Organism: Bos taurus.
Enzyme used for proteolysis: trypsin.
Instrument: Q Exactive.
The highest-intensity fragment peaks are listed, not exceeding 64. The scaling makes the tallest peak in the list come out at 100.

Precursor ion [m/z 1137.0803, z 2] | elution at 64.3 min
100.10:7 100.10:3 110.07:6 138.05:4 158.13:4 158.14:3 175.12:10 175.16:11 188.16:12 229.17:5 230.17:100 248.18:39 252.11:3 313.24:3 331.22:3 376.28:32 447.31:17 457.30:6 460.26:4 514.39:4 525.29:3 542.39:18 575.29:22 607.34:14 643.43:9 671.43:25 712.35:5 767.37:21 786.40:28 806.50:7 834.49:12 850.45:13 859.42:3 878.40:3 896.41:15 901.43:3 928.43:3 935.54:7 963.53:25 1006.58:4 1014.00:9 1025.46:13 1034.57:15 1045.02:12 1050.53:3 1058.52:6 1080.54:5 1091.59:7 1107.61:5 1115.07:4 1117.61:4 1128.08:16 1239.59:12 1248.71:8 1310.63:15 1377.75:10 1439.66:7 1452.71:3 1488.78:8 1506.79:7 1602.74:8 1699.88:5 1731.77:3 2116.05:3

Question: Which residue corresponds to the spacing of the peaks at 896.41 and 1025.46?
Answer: Spacing 129.05 -> glutamate (E), residue mass 129.04.

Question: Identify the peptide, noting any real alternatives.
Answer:
#1 LAK[TMT6plex]EYEATLEEC[Carbamidomethyl]C[Carbamidomethyl]AK[TMT6plex]	99%

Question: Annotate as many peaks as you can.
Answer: 376.28 y1, 447.31 y2, 607.34 y3, 767.37 y4, 896.41 y5, 1025.46 y6, 1239.59 y8, 1310.63 y9, 1439.66 y10, 1602.74 y11, 1731.77 y12, 1045.02 y13++, 1080.54 y14++, 542.39 b3, 671.43 b4, 834.49 b5, 963.53 b6, 1034.57 b7, 1248.71 b9, 1377.75 b10, 1506.79 b11, 878.40 y5-H2O, 1117.61 b8-H2O, 1488.78 b11-H2O, 514.39 a3, 643.43 a4, 806.50 a5, 935.54 a6, 1006.58 a7, 1128.08 p-H2O++, 230.17 whole tag

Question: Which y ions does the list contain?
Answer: y1, y2, y3, y4, y5, y6, y8, y9, y10, y11, y12, y13 and y14.